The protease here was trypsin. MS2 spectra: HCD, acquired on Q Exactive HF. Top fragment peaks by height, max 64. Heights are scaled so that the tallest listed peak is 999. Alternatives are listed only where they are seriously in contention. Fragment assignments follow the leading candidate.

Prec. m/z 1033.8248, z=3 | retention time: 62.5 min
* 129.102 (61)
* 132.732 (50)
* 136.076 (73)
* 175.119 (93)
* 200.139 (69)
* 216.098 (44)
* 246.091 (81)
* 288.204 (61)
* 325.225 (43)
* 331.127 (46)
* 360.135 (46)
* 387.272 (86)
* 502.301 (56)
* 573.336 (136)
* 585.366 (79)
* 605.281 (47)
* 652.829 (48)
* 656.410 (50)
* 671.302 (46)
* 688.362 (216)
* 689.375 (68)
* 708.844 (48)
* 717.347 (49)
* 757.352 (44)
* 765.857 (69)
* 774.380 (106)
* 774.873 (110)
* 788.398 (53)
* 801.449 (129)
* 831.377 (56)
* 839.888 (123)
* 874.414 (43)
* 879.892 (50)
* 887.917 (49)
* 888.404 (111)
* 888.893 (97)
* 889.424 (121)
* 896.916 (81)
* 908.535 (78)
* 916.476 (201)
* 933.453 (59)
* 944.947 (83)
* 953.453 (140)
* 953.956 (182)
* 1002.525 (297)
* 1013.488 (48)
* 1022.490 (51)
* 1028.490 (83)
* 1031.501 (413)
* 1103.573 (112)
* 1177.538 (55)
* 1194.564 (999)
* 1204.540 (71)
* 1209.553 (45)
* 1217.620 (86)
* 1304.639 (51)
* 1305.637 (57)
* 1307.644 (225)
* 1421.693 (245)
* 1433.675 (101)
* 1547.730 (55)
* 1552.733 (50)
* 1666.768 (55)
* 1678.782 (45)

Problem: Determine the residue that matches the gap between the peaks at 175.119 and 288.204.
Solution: A gap of 113.085 fits leucine or isoleucine (L/I), residue mass 113.084.

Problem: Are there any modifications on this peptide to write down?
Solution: The answer is no.

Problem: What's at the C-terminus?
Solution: Arginine (R)

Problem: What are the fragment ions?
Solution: 175.119 y1, 288.204 y2, 387.272 y3, 502.301 y4, 573.336 y5, 688.362 y6, 801.449 y7, 916.476 y8, 1031.501 y9, 1194.564 y10, 1307.644 y11, 1421.693 y12, 1552.733 y13, 1666.768 y14, 325.225 b3, 788.398 b7, 1002.525 b9, 1103.573 b10, 1217.620 b11, 1304.639 b12, 652.829 b12 2+, 1433.675 b13, 717.347 b13 2+, 1547.730 b14, 774.380 b14 2+, 1678.782 b15, 839.888 b15 2+, 896.916 b16 2+, 953.453 b17 2+, 1013.488 y9-H2O, 1177.538 y10-NH3, 708.844 b13-NH3 2+, 765.857 b14-NH3 2+, 831.377 b15-NH3 2+, 887.917 b16-H2O 2+, 888.404 b16-NH3 2+, 944.947 b17-NH3 2+, 216.098 internal-TN, 246.091 internal-NM, 331.127 internal-NDT, 360.135 internal-NMN, 136.076 imm(Y), 953.956 b17 2+ iso1, 1305.637 b12 iso1

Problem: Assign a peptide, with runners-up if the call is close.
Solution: KPVFSNDTITNSENMNIYDDIDADVLR
How sure: 0.99
Also possible: none close

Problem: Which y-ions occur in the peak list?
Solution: y1, y2, y3, y4, y5, y6, y7, y8, y9, y10, y11, y12, y13 and y14.

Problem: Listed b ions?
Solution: b3, b7, b9, b10, b11, b12, b13, b14, b15, b16 and b17.

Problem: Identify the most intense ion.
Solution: Peak m/z 1194.564 -> y10: the last 10 residues (YDDIDADVLR), charge 1+.

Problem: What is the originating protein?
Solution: ATP synthase F(1) complex subunit gamma, mitochondrial (F2P81_018955, A0A6A4SDI9), residues 197 to 223; it is shared, with other genes numbering 2.